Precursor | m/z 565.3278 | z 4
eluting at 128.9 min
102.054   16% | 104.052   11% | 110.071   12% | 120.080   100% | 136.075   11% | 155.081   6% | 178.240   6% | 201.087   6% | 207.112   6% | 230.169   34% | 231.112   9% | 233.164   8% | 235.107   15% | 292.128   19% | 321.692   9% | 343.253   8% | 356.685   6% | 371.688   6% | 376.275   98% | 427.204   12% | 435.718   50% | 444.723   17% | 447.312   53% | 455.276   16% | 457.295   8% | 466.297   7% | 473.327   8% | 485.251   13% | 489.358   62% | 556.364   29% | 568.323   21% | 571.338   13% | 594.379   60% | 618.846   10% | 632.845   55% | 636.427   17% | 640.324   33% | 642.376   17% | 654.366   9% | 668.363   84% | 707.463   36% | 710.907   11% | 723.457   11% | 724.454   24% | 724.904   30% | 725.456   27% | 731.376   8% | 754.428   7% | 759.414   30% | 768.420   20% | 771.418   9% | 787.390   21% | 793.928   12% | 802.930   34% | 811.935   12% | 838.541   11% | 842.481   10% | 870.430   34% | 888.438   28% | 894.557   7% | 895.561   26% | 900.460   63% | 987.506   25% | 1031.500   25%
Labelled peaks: {"Imm-E": 102.05, "Imm-F": 120.08, "tag ion": 230.17, "b1": 343.25, "y1": 376.28, "b6^2+": 455.28, "y2": 489.36, "b8^2+": 568.32, "b9^2+": 632.85, "y3": 636.43, "b10^2+": 668.36, "y4": 723.46, "b11^2+": 724.90, "b12-18^2+": 759.41, "b12^2+": 768.42, "b13-18^2+": 802.93, "b13^2+": 811.94}
Proposed sequence: [TMT6plex]-IQARPNPEEALSSFLK[TMT6plex] [confident]
Modified residues: a TMT 6/10/11-plex tag on the N-terminus and a TMT 6/10/11-plex tag on K16
Elemental formula: C96[13C]8H170N24[15N]2O29
Precursor mass error: -0.7 ppm
Explained intensity: 43%
Bonds covered: 10 of 15
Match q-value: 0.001
Source protein: Dehydrogenase/reductase SDR family member 6 (BDH2, A0ABI8A0G2)
Location: 190-205
Observed mass: 2257.282 Da

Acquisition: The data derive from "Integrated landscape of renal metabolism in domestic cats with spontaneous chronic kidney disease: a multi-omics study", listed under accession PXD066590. The sample analysed here came from Felis catus. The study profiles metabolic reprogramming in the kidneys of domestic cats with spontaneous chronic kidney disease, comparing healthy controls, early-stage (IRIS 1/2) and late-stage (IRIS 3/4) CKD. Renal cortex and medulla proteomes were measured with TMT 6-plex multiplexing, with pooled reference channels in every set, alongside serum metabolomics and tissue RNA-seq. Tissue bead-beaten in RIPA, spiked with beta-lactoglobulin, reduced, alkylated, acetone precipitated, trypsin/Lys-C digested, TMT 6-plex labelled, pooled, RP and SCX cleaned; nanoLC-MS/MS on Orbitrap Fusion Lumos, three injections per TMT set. The sample: material: kidney cortex. Proteolytic enzyme: trypsin. Source instrument: Orbitrap Fusion Lumos.